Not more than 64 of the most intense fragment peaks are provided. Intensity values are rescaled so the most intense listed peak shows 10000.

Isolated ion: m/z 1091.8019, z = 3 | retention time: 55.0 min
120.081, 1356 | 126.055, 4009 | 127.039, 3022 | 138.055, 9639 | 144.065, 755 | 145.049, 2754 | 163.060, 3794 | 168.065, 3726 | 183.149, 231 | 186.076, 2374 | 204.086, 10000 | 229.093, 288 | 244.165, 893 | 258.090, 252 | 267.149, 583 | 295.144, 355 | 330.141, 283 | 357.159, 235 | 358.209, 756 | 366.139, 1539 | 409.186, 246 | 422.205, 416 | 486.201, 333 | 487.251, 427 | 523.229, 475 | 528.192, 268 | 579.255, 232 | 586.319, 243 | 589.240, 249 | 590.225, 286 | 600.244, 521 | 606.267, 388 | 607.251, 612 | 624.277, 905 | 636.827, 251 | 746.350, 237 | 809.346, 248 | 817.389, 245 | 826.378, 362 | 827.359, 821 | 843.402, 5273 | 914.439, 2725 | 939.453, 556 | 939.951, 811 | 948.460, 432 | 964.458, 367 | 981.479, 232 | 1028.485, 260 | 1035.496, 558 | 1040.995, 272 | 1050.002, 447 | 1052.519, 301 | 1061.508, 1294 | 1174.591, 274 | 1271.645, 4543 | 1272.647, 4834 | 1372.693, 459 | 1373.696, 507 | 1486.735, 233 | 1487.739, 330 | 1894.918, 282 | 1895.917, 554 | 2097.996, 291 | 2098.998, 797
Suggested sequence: FFN[Glycan:HexNAc2Hex6]NTPLFAPC[Carbamidomethyl]VENPK (prob. 90%)
Modifications: an N-glycan of composition HexNAc2Hex6 on N3 and carbamidomethylation on C11
Theoretical neutral mass: 3272.3840 Da
Share of listed intensity explained: 76%
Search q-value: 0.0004
Measured neutral mass: 3272.384 Da
Residues the ladder does not order: P15-K16
Ions assigned: 204.086 = oxonium HexNAc, 138.055 = oxonium HexNAc fragment, 843.402 = y7, 1272.647 = y11+i, 1271.645 = y11, 168.065 = oxonium HexNAc-2H2O, 914.439 = y8, 186.076 = oxonium HexNAc-H2O, 366.139 = oxonium HexHexNAc, 120.081 = immonium F, 1061.508 = y9, 624.277 = b5, 244.165 = y2, 358.209 = y3, 144.065 = oxonium HexNAc fragment, 607.251 = b5-NH3, 267.149 = a2, 1035.496 = b9-NH3, 1895.917 = Y0+i, 600.244 = int PC[Carbamidomethyl]VEN, 1373.696 = y12+i, 523.229 = b4, 1372.693 = y12, 487.251 = y4, 422.205 = y7^2, 606.267 = b5-H2O, 964.458 = b8-NH3, 826.378 = y7-NH3, 295.144 = b2, 486.201 = int PC[Carbamidomethyl]VE, 1487.739 = y13+i, 1052.519 = b9, 2097.996 = Y1, 229.093 = int NN, 330.141 = int NNT, 1894.918 = Y0, 1174.591 = y10, 528.192 = oxonium Hex2HexNAc, 258.090 = int PC[Carbamidomethyl], 409.186 = b3, 817.389 = b7-NH3, 586.319 = y5, 746.350 = y6, 357.159 = int PC[Carbamidomethyl]V, 1486.735 = y13, 981.479 = b8

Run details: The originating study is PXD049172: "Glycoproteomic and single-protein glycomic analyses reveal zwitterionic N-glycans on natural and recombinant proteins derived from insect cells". Organisms in this study: Spodoptera frugiperda and Trichoplusia ni. Sample details: strain: Sf9; material: whole cell lysate; medium: IPL-41 medium without additives; time: 4 days; extract: tryptic glycopeptides, IP-HILIC enriched; fraction: IP-HILIC fraction 35. Protein cleavage by trypsin. MS instrument: Orbitrap Exploris 480.